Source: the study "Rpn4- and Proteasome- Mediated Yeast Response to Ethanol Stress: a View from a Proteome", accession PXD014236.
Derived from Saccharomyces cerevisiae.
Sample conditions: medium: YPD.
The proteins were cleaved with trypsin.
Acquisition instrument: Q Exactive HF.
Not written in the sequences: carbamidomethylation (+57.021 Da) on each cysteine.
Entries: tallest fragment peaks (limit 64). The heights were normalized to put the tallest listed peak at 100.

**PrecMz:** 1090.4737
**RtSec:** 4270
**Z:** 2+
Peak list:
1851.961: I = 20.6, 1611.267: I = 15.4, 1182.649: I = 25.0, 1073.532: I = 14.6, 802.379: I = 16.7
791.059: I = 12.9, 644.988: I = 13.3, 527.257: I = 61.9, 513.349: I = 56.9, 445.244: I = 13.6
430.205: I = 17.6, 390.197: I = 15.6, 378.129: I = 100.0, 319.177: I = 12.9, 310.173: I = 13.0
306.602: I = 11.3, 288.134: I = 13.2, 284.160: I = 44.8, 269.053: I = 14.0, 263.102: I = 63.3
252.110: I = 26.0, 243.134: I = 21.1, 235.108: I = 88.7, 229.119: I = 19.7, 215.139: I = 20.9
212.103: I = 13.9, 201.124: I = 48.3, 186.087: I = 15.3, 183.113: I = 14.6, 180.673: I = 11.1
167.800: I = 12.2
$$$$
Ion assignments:
- 390.20: y3 +NEK
- 527.26: y4 +H
- 802.38: y6 +FQ
- 1073.53: y9 +ASL
- 263.10: b2 +DF
- 378.13: b3 +D
- 235.11: a2
- 183.11: int(SL-H2O)
- 186.09: int(NA)
- 201.12: int(SL)
- 215.14: int(IE-CO)
- 229.12: int(DI)
- 243.13: int(IE)
- 252.11: int(HN)
Call: DFDIEDEENASLFQHNEK - 0.90
Modifications: none; Molecular formula: C93H134N24O37; Bond coverage: 6 of 17; Protein match: Protein BFR2 (BFR2, Q06631); Taxon: Saccharomyces cerevisiae; Order not shown by the fragments: D1-F2, I4-N9, A10-L12, F13-Q14, N16-K18